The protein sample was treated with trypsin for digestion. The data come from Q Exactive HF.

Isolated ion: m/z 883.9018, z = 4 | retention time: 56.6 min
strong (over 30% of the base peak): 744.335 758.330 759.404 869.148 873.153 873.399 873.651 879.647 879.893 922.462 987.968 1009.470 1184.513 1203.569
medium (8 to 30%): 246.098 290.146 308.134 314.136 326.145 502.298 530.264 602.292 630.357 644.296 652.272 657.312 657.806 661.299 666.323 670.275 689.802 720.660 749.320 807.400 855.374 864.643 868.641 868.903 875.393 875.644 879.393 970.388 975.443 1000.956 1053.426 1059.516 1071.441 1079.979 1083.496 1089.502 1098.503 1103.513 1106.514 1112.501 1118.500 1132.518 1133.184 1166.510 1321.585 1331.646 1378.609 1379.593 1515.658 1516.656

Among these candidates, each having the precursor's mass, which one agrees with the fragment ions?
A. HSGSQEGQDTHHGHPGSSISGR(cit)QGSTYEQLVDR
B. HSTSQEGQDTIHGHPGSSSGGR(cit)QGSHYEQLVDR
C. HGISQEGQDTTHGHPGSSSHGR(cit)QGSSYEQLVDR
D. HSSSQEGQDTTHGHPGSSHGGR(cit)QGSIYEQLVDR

HSTSQEGQDTIHGHPGSSSGGR(cit)QGSHYEQLVDR, option B.

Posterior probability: 0.90
Peak identities: 290.146 -> y2 | 308.134 -> b3-H2O | 326.145 -> b3 | 502.298 -> y4 | 530.264 -> y8^2 | 602.292 -> y10^2 | 630.357 -> y5 | 652.272 -> b6-H2O | 657.312 -> y11-H2O^2 | 657.806 -> y11-NH3^2 | 661.299 -> b12^2 | 666.323 -> y11^2 | 670.275 -> b6 | 689.802 -> b13^2 | 749.320 -> b14-H2O^2 | 758.330 -> b14^2 | 759.404 -> y6 | 855.374 -> b8 | 879.393 -> prec-H2O^4 | 879.647 -> prec-NH3^4 | 879.893 -> prec-NH3^4 iso1 | 922.462 -> y7 | 970.388 -> b9 | 1000.956 -> y19-NH3^2 | 1009.470 -> y19^2 | 1053.426 -> b10-H2O | 1059.516 -> y8 | 1071.441 -> b10 | 1103.513 -> y31^3 | 1106.514 -> y21^2 | 1132.518 -> y32^3 | 1166.510 -> b11-H2O | 1184.513 -> b11 | 1203.569 -> y10 | 1321.585 -> b12 | 1331.646 -> y11 | 1378.609 -> b13 | 1515.658 -> b14 | 1516.656 -> b14 iso1